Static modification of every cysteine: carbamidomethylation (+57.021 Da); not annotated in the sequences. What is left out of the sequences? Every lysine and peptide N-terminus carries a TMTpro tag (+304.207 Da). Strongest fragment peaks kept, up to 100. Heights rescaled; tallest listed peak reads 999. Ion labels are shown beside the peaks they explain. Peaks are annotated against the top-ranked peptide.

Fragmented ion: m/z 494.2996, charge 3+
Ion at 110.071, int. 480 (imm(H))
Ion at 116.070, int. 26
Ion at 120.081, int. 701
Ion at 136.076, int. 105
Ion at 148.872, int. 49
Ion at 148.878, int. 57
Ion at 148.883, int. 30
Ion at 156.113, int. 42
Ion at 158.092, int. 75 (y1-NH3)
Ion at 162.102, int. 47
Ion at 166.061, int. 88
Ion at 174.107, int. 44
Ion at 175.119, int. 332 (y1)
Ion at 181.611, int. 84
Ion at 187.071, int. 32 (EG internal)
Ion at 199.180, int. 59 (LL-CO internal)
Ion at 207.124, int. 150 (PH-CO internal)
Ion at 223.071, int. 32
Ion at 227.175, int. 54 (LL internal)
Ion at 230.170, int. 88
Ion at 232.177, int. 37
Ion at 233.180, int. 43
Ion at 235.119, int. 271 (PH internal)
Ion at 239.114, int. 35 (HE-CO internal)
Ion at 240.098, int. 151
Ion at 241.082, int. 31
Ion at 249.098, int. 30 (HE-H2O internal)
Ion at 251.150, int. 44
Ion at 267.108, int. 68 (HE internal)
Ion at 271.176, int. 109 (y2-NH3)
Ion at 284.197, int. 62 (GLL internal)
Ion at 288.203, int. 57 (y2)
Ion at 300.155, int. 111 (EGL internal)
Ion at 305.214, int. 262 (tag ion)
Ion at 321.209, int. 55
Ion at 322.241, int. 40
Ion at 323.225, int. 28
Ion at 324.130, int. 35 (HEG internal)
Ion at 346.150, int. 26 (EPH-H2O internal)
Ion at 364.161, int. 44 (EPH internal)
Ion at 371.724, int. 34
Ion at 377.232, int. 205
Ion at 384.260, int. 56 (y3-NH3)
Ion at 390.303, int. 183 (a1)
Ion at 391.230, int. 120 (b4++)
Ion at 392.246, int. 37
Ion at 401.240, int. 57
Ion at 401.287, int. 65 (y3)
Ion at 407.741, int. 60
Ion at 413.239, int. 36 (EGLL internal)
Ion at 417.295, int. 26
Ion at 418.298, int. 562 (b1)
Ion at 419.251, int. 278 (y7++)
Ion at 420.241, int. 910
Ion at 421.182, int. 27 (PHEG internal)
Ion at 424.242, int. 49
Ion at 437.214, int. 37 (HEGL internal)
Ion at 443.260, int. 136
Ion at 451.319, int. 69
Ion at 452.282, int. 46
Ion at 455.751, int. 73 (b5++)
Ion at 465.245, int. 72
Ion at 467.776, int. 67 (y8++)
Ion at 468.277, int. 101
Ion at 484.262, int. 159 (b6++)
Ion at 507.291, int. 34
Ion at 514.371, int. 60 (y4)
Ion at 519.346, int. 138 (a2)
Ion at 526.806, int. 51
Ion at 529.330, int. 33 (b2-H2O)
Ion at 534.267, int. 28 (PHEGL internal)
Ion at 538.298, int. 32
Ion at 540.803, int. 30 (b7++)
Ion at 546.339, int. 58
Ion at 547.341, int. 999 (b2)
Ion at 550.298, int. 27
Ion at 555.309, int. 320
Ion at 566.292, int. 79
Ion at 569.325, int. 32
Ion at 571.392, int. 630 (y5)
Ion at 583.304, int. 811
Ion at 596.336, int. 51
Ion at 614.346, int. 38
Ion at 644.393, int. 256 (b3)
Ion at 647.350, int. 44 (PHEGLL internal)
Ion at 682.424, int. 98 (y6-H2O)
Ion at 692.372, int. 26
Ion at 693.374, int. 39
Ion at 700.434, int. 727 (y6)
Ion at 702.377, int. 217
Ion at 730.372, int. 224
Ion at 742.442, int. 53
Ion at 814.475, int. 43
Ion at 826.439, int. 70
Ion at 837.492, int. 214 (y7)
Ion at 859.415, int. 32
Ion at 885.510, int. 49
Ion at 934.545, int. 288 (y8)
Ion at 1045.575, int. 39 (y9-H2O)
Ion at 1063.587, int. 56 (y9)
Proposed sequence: LEPHEGLLLR
ID confidence: confident
Elemental formula: C61[13C]7H114N16[15N]2O18
Theoretical neutral mass: 1479.8734 Da
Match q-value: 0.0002
Species: Homo sapiens
Precursor neutral mass: 1479.877 Da
Residues the ladder does not order: none

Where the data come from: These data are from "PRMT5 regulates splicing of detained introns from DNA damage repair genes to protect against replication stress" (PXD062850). Source species: Homo sapiens. Experimental condition: material: Merkel cell carcinoma cells. Proteins were cut into peptides with trypsin. For these measurements the instrument was Orbitrap Eclipse and fragmentation was done by HCD.